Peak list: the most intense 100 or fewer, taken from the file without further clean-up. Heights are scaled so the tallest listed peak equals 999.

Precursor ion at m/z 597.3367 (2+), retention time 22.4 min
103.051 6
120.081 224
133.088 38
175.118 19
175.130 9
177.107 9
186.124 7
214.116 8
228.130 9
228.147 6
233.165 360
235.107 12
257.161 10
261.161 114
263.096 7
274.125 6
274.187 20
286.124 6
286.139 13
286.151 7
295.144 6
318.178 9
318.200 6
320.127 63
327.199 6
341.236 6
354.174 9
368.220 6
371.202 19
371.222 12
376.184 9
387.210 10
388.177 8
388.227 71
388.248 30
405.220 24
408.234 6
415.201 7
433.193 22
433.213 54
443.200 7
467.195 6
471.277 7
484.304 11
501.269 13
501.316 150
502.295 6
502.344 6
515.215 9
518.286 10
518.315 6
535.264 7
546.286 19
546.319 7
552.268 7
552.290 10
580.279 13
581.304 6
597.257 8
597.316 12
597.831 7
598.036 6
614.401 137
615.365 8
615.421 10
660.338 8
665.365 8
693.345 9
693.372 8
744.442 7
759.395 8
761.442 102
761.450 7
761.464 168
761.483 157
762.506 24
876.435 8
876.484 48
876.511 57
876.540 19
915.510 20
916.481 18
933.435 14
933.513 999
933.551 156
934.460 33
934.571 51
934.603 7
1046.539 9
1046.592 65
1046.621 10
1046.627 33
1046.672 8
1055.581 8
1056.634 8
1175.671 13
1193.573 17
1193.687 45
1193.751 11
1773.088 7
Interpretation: FLGDFLINVR - firm
Molecular formula: C57H88N14O14
Theoretical neutral mass: 1192.6604 Da
Precursor mass error: -1.3 ppm
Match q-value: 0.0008
Observed mass: 1192.659 Da
Annotated peaks: 933.51 y8; 233.17 a2; 120.08 F immonium; 761.46 y6; 501.32 y4; 614.40 y5; 261.16 b2; 388.23 y3; 1046.59 y9; 433.21 b4; 876.48 y7; 274.19 y2; 915.51 y8-H2O; 371.20 y3-NH3; 175.12 y1; 916.48 y8-NH3; 580.28 b5; 286.14 internal-LGD; 257.16 y2-NH3; 318.18 b3; 376.18 internal-DFL; 665.37 a6; 693.37 b6; 415.20 b4-H2O; 744.44 y6-NH3

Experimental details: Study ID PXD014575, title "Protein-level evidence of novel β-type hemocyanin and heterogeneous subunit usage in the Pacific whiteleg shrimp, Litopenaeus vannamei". The specimen is from Penaeus vannamei. Conditions of this sample: material: hemolymph. The peptides result from digestion with trypsin. Mass spectrometer used: TripleTOF 5600.